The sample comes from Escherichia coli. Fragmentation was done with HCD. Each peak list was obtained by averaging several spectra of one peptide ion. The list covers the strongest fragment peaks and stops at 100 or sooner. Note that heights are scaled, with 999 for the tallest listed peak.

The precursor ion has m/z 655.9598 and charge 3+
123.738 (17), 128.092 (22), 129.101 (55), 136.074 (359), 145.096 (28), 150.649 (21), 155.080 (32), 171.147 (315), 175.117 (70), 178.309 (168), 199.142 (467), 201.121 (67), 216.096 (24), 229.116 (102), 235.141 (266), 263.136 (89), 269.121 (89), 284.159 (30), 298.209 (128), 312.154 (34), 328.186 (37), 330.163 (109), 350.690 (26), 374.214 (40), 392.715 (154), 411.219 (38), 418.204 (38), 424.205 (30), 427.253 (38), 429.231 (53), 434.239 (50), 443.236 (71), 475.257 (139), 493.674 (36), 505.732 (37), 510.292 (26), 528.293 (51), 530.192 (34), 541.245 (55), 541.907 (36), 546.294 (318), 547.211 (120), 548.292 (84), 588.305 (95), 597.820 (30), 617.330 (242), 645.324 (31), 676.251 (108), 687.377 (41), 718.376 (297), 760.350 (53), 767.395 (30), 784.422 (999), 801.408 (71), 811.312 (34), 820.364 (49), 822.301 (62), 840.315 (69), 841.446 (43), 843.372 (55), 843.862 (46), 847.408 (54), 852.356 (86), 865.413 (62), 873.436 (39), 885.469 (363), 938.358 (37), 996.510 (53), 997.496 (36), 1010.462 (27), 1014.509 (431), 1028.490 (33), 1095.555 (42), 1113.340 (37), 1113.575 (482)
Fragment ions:
y(1)	175.117
y(3)	374.214
y(4)	475.257
y(5)	546.294
y(6)	617.330
y(7)	718.376
y(8)	865.413
y(15)^2+	852.356
b(2)	263.136
y(7)-18^2+	350.690
y(8)-64	801.408
y(8)-18^2+	424.205
y(9)-18	1010.462
y(9)-18^2+	505.732
y(15)-64^2+	820.364
a(2)	235.141
PGN internal	269.121
PGNYD internal	547.211
PGNYDE internal	676.251
immonium Y	136.074
Suggested sequence: VYPGNYDEYM[+15.9949]TAATQAR
Confidence: almost certain
Runners-up: nothing close
Modifications: oxidation on M10
Elemental formula: C85H124N22O30S
Calculated monoisotopic mass: 1964.8574 Da
Matched intensity: 31%
Species: Escherichia coli